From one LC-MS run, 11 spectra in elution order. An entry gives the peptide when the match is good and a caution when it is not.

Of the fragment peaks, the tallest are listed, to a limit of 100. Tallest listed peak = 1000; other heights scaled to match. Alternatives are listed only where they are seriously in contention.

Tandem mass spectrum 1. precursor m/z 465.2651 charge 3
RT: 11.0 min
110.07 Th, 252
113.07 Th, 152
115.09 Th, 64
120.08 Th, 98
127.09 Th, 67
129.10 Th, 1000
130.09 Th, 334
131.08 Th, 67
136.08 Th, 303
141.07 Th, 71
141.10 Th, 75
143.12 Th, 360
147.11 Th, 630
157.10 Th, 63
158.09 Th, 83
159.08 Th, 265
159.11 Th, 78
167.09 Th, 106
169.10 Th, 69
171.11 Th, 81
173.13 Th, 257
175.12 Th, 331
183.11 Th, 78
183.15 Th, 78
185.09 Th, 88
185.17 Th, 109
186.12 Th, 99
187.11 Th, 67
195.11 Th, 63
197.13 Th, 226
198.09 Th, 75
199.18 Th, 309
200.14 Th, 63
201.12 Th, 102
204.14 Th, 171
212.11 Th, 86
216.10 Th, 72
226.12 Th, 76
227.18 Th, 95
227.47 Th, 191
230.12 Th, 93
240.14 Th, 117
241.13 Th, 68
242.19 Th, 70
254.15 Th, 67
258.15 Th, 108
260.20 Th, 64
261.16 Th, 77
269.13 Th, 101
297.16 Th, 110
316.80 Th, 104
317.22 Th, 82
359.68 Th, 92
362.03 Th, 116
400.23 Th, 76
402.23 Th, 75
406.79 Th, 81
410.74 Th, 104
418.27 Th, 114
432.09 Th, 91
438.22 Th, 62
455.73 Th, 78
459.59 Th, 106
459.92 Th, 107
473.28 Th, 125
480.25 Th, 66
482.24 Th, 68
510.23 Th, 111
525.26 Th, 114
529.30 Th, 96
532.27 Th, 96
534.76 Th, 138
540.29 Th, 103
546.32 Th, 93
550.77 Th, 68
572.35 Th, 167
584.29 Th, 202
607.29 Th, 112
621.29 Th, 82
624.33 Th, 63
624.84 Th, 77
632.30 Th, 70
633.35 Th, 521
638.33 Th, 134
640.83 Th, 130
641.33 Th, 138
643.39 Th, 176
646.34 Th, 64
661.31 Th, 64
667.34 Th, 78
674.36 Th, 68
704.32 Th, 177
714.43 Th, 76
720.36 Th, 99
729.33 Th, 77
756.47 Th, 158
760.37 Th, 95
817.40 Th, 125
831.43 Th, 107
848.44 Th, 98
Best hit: KSVH[Carbamidomethyl]EPLQTGIK (prob. 0.45); KSVHE[Carbamidomethyl]PLQTGIK (prob. 0.25)
The fragments leave the site open.
Peak identities (best match): 147.11 (y1) | 260.20 (y2) | 317.22 (y3) | 159.11 (y3^2+) | 418.27 (y4) | 546.32 (y5) | 756.47 (y7) | 540.29 (y9^2+) | 633.35 (y11^2+) | 638.33 (b5) | 624.33 (b11^2+) | 129.10 (y1-H2O) | 130.09 (y1-NH3) | 242.19 (y2-H2O) | 201.12 (y4-NH3^2+) | 529.30 (y5-NH3) | 624.84 (y11-NH3^2+) | 621.29 (b5-NH3) | 359.68 (b6-NH3^2+) | 831.43 (b7-NH3) | 480.25 (b8-NH3^2+) | 459.59 (precursor-NH3^3+) | 510.23 (int SVH[Carbamidomethyl]E) | 110.07 (immonium H) | 459.92 (precursor-NH3^3+ isotope)

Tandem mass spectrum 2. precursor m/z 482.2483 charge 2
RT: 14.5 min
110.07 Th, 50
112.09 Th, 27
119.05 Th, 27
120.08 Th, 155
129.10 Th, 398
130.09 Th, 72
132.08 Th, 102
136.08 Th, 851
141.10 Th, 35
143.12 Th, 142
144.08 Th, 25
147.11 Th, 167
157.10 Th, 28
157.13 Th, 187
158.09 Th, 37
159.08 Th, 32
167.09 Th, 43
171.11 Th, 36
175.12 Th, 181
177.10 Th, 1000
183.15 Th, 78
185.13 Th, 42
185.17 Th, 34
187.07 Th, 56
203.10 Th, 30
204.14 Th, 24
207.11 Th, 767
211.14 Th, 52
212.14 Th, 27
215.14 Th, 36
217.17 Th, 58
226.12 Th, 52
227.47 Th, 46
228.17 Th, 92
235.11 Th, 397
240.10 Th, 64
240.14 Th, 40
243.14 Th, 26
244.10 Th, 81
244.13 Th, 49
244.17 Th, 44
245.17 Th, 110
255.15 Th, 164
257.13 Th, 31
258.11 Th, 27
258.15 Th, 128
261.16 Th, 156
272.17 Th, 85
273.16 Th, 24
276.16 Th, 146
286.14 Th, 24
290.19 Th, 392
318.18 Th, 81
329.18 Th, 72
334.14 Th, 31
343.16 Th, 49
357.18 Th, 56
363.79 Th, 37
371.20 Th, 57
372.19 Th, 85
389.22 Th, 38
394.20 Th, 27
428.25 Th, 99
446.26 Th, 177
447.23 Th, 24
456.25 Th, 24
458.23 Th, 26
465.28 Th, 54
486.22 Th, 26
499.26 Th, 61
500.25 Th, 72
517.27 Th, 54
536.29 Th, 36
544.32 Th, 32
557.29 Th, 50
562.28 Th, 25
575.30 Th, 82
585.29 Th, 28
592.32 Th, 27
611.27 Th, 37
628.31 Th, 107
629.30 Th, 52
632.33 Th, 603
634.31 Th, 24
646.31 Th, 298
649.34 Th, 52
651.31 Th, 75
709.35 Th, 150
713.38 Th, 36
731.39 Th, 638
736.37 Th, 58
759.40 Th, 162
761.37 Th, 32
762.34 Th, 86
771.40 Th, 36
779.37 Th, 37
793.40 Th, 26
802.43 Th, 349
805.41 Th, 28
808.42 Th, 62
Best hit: [Carbamidomethyl]-EFLQAGNK (prob. 0.40)
Peak identities: 147.11 (y1) | 261.16 (y2) | 318.18 (y3) | 389.22 (y4) | 517.27 (y5) | 187.07 (b1) | 334.14 (b2) | 447.23 (b3) | 646.31 (b5) | 129.10 (y1-H2O) | 130.09 (y1-NH3) | 244.13 (y2-NH3) | 372.19 (y4-NH3) | 500.25 (y5-NH3) | 628.31 (b5-H2O) | 629.30 (b5-NH3) | 159.08 (a1) | 120.08 (immonium F)

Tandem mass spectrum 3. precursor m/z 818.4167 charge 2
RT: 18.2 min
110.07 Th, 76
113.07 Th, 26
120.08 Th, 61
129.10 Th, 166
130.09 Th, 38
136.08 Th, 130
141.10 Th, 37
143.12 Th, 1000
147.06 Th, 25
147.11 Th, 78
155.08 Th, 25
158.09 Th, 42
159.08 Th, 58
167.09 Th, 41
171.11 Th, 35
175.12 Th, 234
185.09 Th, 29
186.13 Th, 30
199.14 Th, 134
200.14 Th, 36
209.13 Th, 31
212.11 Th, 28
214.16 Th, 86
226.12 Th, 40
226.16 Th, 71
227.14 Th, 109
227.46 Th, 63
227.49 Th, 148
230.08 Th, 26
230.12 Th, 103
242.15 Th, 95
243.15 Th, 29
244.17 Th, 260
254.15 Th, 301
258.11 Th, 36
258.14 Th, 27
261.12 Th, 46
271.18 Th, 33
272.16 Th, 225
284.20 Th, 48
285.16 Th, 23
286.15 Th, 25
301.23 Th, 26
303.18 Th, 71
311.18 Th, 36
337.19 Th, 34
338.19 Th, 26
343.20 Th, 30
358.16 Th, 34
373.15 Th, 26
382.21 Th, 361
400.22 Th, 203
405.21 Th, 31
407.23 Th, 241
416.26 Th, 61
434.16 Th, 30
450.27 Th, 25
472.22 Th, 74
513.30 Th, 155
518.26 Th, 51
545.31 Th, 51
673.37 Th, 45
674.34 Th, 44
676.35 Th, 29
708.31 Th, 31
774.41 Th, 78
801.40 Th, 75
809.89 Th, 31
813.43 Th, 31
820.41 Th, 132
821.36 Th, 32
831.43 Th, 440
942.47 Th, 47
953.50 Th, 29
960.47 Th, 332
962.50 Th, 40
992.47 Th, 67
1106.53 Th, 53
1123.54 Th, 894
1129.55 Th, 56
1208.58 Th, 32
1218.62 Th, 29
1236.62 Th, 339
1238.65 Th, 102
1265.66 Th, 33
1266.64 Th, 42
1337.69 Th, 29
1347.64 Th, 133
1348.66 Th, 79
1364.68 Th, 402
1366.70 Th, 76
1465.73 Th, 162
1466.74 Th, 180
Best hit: [Carbamidomethyl]-ITQIYEGTQEIQR (prob. 0.85)
Calculated monoisotopic mass: 1634.8264 Da | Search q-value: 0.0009
Peak identities: 175.12 (y1) | 303.18 (y2) | 416.26 (y3) | 545.31 (y4) | 673.37 (y5) | 774.41 (y6) | 831.43 (y7) | 960.47 (y8) | 1123.54 (y9) | 1236.62 (y10) | 1364.68 (y11) | 1465.73 (y12) | 171.11 (b1) | 272.16 (b2) | 400.22 (b3) | 513.30 (b4) | 158.09 (y1-NH3) | 286.15 (y2-NH3) | 813.43 (y7-H2O) | 942.47 (y8-H2O) | 472.22 (y8-NH3^2+) | 1218.62 (y10-H2O) | 1347.64 (y11-NH3) | 674.34 (y11-NH3^2+) | 254.15 (b2-H2O) | 382.21 (b3-H2O) | 143.12 (a1) | 244.17 (a2) | 159.08 (int GT) | 258.11 (int QE) | 343.20 (int TQI) | 136.08 (immonium Y) | 1466.74 (y12 isotope)

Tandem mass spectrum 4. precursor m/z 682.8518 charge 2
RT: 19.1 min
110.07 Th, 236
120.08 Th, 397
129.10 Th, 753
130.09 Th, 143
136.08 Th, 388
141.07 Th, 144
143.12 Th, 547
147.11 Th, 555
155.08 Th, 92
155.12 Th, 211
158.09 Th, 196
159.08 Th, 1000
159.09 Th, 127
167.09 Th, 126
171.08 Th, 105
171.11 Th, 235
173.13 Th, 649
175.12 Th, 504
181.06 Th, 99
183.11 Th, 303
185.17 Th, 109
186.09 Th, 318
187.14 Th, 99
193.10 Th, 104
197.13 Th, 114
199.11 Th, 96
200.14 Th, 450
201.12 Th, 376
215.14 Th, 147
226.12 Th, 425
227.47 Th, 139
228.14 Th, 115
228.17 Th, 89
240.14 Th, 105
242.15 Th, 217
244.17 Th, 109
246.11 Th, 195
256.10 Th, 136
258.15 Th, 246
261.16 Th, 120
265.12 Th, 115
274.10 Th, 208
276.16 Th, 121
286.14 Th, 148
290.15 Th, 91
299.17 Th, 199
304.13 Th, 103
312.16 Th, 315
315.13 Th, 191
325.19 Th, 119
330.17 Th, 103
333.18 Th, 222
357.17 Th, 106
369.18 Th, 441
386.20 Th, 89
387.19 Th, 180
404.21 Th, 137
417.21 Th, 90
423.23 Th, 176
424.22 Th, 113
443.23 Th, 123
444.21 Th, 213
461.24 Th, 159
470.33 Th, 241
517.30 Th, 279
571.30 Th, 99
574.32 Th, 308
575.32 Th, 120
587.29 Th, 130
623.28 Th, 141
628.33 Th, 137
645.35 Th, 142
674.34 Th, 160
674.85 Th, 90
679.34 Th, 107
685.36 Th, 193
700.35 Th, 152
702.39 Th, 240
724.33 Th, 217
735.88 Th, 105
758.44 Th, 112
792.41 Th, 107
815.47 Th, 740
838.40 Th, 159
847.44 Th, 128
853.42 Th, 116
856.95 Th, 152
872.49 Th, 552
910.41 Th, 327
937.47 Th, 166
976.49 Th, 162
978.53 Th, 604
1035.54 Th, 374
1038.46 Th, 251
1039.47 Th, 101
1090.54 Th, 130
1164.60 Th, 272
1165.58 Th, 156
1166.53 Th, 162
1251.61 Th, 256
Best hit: LSE[Carbamidomethyl]YGLQLQEK (prob. 0.60)
Peak identities: 147.11 (y1) | 276.16 (y2) | 404.21 (y3) | 517.30 (y4) | 645.35 (y5) | 758.44 (y6) | 815.47 (y7) | 978.53 (y8) | 1164.60 (y9) | 1251.61 (y10) | 201.12 (b2) | 387.19 (b3) | 129.10 (y1-H2O) | 130.09 (y1-NH3) | 258.15 (y2-H2O) | 386.20 (y3-H2O) | 628.33 (y5-NH3) | 183.11 (b2-H2O) | 369.18 (b3-H2O) | 173.13 (a2) | 674.34 (precursor-NH3^2+) | 299.17 (int GLQ) | 136.08 (immonium Y)

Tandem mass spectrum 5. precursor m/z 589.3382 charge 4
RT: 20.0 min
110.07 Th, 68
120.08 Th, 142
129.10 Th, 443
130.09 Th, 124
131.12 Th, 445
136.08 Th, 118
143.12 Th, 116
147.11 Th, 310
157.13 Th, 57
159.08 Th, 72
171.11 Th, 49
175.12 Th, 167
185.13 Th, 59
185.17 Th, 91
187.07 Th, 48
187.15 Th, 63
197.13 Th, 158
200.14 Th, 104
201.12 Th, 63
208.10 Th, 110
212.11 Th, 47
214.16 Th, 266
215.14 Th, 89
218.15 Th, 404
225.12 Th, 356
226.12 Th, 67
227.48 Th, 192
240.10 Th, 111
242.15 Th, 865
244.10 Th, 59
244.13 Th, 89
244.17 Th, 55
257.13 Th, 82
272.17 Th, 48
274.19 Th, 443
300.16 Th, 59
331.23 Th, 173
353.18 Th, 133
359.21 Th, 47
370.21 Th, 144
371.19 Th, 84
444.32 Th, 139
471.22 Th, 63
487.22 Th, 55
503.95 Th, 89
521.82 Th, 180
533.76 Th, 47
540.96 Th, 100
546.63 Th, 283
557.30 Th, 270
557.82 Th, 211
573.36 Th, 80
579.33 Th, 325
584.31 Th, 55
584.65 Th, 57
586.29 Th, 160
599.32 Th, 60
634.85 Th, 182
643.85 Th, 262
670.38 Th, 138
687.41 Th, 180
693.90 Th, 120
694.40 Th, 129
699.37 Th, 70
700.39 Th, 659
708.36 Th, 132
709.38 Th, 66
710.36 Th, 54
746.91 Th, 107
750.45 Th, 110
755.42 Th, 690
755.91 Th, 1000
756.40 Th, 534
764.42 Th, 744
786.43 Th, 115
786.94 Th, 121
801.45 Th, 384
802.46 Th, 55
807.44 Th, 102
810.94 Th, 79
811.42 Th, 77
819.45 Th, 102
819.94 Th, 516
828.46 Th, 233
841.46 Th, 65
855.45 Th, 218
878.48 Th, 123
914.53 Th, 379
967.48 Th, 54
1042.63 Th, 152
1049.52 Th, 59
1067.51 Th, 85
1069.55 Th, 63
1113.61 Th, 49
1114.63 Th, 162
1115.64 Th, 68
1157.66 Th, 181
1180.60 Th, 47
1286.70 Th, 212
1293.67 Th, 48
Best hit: KGD[Carbamidomethyl]EVIGVIGSKPPHILPADVR (prob. 0.45); KGDE[Carbamidomethyl]VIGVIGSKPPHILPADVR (prob. 0.25)
The fragments leave the site open.
Peak identities (best match): 175.12 (y1) | 274.19 (y2) | 557.30 (y5) | 670.38 (y6) | 1114.63 (y10) | 557.82 (y10^2+) | 693.90 (y13^2+) | 750.45 (y14^2+) | 1113.61 (y21^2+) | 487.22 (b4) | 586.29 (b5) | 699.37 (b6) | 756.40 (b7) | 855.45 (b8) | 786.43 (b15^2+) | 694.40 (b20^3+) | 709.38 (b14-NH3^2+) | 110.07 (immonium H) | 786.94 (b15^2+ isotope)

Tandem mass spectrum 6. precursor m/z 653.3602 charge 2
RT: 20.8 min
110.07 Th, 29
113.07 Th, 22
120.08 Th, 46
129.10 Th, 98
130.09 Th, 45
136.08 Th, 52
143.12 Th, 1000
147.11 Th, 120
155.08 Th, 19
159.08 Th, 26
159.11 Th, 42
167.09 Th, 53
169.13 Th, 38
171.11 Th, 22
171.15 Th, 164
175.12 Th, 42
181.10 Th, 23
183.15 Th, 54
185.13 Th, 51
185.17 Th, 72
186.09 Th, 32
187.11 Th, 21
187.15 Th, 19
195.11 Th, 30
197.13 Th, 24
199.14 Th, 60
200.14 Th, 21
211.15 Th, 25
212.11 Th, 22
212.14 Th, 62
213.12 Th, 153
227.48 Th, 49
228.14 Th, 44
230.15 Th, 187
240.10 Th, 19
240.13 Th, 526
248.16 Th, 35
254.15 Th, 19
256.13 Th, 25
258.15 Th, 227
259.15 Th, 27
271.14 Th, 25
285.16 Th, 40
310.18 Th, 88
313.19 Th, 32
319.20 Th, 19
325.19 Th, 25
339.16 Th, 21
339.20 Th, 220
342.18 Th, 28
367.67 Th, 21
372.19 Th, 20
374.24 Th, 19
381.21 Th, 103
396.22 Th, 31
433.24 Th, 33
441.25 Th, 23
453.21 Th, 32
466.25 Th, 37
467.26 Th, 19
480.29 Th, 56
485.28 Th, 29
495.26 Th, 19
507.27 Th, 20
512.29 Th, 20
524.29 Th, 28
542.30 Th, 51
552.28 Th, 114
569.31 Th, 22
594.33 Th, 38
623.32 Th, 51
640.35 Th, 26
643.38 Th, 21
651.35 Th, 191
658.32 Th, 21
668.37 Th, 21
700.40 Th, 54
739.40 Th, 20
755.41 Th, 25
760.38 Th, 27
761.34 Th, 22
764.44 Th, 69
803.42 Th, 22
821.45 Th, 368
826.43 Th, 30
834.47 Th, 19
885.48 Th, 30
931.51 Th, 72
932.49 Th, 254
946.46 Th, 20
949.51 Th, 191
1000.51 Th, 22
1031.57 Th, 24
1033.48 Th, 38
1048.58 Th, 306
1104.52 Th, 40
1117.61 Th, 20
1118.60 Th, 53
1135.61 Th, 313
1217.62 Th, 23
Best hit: [Carbamidomethyl]-ISVQGLGNVAYK (prob. 0.80)
Peak identities: 147.11 (y1) | 310.18 (y2) | 381.21 (y3) | 480.29 (y4) | 594.33 (y5) | 651.35 (y6) | 764.44 (y7) | 821.45 (y8) | 949.51 (y9) | 1048.58 (y10) | 1135.61 (y11) | 171.11 (b1) | 258.15 (b2) | 485.28 (b4) | 542.30 (b5) | 826.43 (b8) | 129.10 (y1-H2O) | 130.09 (y1-NH3) | 932.49 (y9-NH3) | 1031.57 (y10-NH3) | 1117.61 (y11-H2O) | 1118.60 (y11-NH3) | 240.13 (b2-H2O) | 339.20 (b3-H2O) | 467.26 (b4-H2O) | 524.29 (b5-H2O) | 143.12 (a1) | 230.15 (a2) | 159.11 (int SV-CO) | 186.09 (int QG) | 187.11 (int SV) | 228.14 (int VQ) | 285.16 (int VQG) | 342.18 (int GLGN) | 372.19 (int SVQG) | 136.08 (immonium Y)

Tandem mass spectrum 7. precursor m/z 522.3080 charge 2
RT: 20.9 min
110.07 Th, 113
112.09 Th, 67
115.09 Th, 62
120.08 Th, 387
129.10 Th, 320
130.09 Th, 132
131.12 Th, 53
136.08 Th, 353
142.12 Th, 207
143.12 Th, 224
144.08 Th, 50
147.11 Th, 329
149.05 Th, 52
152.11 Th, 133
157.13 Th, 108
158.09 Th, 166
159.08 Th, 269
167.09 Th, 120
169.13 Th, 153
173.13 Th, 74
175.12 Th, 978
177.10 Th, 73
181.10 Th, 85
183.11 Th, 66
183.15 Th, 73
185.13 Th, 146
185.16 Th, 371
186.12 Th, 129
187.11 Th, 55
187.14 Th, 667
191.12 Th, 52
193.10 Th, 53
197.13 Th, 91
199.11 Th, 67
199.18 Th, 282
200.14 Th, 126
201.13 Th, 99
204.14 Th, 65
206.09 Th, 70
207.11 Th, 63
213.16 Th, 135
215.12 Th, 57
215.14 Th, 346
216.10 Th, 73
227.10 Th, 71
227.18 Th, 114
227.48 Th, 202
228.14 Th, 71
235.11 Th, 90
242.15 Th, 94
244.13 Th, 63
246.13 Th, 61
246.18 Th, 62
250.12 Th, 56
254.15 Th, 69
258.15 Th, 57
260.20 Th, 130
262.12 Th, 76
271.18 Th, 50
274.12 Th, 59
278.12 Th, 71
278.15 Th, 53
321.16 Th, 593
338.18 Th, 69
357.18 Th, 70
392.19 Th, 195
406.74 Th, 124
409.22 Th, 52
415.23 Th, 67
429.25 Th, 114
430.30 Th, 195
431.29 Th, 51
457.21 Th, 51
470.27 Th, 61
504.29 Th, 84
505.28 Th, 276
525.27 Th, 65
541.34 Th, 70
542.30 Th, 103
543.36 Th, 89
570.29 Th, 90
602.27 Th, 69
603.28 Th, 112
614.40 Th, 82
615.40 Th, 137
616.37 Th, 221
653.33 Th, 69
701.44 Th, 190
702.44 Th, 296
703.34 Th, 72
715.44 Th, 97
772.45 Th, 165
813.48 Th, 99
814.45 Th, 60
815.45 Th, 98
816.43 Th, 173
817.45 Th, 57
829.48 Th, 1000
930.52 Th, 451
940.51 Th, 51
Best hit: LTGGVE[Carbamidomethyl]GLLK (prob. 0.75)
Peak identities: 147.11 (y1) | 260.20 (y2) | 430.30 (y4) | 616.37 (y5) | 715.44 (y6) | 772.45 (y7) | 829.48 (y8) | 930.52 (y9) | 215.14 (b2) | 129.10 (y1-H2O) | 130.09 (y1-NH3) | 197.13 (b2-H2O) | 254.15 (b3-H2O) | 653.33 (b7-H2O) | 187.14 (a2) | 357.18 (int E[Carbamidomethyl]GL)

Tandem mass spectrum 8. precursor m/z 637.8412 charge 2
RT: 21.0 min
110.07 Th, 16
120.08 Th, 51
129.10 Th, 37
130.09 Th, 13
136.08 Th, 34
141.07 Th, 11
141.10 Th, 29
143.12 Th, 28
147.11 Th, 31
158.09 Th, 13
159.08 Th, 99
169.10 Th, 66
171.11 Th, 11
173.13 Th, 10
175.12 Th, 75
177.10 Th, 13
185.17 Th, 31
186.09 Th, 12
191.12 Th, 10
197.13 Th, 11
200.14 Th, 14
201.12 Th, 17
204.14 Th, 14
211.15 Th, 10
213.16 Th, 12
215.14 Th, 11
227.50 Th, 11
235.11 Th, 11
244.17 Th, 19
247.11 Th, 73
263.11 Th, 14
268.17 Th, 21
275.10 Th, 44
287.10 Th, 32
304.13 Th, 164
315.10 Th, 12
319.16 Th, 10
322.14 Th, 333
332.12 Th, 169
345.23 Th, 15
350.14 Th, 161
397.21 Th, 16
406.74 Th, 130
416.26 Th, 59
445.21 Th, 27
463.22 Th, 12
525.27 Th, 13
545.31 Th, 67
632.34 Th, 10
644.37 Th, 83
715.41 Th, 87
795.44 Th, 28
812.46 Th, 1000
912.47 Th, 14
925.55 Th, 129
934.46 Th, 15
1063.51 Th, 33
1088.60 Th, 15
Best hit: E[Carbamidomethyl]YIPAVEAGLR (prob. 0.45); [Carbamidomethyl]-EYIPAVEAGLR (prob. 0.25)
The fragments leave the site open.
Peak identities (best match): 175.12 (y1) | 345.23 (y3) | 416.26 (y4) | 545.31 (y5) | 644.37 (y6) | 715.41 (y7) | 812.46 (y8) | 406.74 (y8^2+) | 925.55 (y9) | 350.14 (b2) | 463.22 (b3) | 158.09 (y1-NH3) | 795.44 (y8-NH3) | 332.12 (b2-H2O) | 445.21 (b3-H2O) | 159.08 (a1) | 322.14 (a2) | 141.10 (int PA-CO) | 143.12 (int AV-CO) | 169.10 (int PA) | 171.11 (int AV) | 268.17 (int PAV) | 397.21 (int PAVE) | 525.27 (int PAVEAG) | 136.08 (immonium Y)

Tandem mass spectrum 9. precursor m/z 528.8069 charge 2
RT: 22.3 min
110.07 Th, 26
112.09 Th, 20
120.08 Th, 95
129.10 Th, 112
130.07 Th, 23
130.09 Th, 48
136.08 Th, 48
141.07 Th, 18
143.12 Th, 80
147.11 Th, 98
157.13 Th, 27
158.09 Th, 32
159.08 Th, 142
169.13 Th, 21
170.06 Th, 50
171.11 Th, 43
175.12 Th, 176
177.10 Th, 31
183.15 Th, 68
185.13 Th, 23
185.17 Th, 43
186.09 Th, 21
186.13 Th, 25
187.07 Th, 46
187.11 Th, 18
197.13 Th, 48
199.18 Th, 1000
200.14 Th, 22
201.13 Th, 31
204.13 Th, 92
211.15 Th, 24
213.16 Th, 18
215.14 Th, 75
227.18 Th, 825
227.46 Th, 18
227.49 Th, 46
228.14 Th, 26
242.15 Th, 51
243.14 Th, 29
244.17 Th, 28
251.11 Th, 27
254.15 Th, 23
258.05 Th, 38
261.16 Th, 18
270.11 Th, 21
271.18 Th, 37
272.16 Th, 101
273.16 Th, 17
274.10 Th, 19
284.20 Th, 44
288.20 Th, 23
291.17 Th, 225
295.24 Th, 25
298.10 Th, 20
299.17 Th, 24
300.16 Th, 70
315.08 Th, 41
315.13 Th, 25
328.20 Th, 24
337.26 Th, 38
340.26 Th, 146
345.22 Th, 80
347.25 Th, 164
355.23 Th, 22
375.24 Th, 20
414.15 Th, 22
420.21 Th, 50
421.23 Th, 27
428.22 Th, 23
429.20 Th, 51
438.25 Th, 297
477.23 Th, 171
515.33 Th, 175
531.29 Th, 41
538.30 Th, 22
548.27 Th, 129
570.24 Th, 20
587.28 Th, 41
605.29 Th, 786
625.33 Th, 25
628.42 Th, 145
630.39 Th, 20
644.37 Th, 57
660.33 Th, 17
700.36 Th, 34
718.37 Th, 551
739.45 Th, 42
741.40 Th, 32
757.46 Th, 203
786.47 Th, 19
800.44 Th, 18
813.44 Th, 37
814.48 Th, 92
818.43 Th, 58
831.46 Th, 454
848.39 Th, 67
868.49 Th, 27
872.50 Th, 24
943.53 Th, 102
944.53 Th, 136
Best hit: [Carbamidomethyl]-LEELGLGLR (prob. 0.30); LE[Carbamidomethyl]ELGLGLR (prob. 0.10)
The fragments leave the site open.
Peak identities (best match): 175.12 (y1) | 288.20 (y2) | 345.22 (y3) | 515.33 (y5) | 628.42 (y6) | 757.46 (y7) | 171.11 (b1) | 300.16 (b2) | 429.20 (b3) | 158.09 (y1-NH3) | 271.18 (y2-NH3) | 328.20 (y3-NH3) | 739.45 (y7-H2O) | 868.49 (y8-H2O) | 143.12 (a1) | 272.16 (a2) | 112.09 (immonium R-NH3)

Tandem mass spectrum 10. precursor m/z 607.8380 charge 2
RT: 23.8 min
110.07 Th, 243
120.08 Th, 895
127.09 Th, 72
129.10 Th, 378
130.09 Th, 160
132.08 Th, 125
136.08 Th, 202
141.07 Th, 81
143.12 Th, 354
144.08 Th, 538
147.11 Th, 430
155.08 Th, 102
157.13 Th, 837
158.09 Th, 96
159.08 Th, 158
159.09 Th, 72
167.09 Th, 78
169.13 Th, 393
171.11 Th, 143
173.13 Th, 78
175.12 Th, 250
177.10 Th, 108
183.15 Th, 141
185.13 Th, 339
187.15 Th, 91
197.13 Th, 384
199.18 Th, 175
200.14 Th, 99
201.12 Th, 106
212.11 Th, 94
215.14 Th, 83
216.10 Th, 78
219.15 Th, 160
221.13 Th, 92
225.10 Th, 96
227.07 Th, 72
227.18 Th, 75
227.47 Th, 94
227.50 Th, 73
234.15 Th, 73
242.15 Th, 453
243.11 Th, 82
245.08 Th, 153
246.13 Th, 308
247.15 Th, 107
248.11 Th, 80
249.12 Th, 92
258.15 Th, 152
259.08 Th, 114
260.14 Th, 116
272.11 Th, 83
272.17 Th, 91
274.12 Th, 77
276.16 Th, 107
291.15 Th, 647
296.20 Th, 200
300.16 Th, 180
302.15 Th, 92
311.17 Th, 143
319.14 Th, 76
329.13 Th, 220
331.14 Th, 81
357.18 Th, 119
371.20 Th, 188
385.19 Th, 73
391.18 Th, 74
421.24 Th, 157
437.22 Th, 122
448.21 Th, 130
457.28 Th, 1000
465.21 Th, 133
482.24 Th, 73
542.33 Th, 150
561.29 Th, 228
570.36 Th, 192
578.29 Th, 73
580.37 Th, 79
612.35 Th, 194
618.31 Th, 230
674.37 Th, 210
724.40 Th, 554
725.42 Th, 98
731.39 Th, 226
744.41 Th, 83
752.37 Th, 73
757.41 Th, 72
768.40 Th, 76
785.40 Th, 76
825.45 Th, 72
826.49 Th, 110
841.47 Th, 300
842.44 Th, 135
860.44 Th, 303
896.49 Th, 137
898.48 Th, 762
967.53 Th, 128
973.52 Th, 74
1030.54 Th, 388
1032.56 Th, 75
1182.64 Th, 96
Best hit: ALGLELGLD[Carbamidomethyl]EK (prob. 0.70)
Peak identities: 147.11 (y1) | 276.16 (y2) | 448.21 (y3) | 561.29 (y4) | 618.31 (y5) | 731.39 (y6) | 860.44 (y7) | 973.52 (y8) | 1030.54 (y9) | 185.13 (b2) | 242.15 (b3) | 129.10 (y1-H2O) | 130.09 (y1-NH3) | 258.15 (y2-H2O) | 842.44 (y7-H2O) | 157.13 (a2) | 300.16 (int GLE)

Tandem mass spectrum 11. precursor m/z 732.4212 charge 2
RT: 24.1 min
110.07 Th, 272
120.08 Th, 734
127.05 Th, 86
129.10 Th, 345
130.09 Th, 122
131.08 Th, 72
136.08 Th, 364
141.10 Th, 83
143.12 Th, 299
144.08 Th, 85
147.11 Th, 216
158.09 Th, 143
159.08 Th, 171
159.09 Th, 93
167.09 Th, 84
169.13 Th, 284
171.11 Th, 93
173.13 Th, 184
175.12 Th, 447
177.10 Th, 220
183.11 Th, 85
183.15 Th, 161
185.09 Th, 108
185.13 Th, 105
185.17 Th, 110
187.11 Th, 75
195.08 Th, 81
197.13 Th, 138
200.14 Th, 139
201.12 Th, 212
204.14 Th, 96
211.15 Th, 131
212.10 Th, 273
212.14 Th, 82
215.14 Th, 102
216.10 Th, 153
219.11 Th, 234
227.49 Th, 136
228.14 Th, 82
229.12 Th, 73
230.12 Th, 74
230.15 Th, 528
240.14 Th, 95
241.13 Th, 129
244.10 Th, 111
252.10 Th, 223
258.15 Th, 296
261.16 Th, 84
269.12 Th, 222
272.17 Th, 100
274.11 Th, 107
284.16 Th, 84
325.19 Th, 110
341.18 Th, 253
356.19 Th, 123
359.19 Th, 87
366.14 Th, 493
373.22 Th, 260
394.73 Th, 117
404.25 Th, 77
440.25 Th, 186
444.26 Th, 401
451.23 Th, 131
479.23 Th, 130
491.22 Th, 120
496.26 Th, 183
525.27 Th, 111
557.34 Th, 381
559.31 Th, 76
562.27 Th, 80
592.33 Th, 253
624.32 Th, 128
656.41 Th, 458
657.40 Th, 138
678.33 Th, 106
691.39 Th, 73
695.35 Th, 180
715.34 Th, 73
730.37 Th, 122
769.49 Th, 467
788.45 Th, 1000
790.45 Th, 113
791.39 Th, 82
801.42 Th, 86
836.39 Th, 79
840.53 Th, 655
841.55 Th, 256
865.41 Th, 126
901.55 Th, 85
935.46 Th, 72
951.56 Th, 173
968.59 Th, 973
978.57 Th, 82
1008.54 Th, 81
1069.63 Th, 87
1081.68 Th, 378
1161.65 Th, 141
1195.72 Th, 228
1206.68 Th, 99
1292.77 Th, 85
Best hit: [Carbamidomethyl]-NPNIQALVIAPTR (prob. 0.45)
Peak identities: 175.12 (y1) | 373.22 (y3) | 444.26 (y4) | 557.34 (y5) | 656.41 (y6) | 769.49 (y7) | 840.53 (y8) | 968.59 (y9) | 1081.68 (y10) | 1195.72 (y11) | 1292.77 (y12) | 269.12 (b2) | 496.26 (b4) | 624.32 (b5) | 695.35 (b6) | 158.09 (y1-NH3) | 356.19 (y3-NH3) | 951.56 (y9-NH3) | 252.10 (b2-NH3) | 366.14 (b3-NH3) | 479.23 (b4-NH3) | 678.33 (b6-NH3) | 144.08 (a1) | 241.13 (a2) | 325.19 (int PNI)

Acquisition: Digest: trypsin. Tandem mass spectra were obtained on Q Exactive HF by means of HCD fragmentation.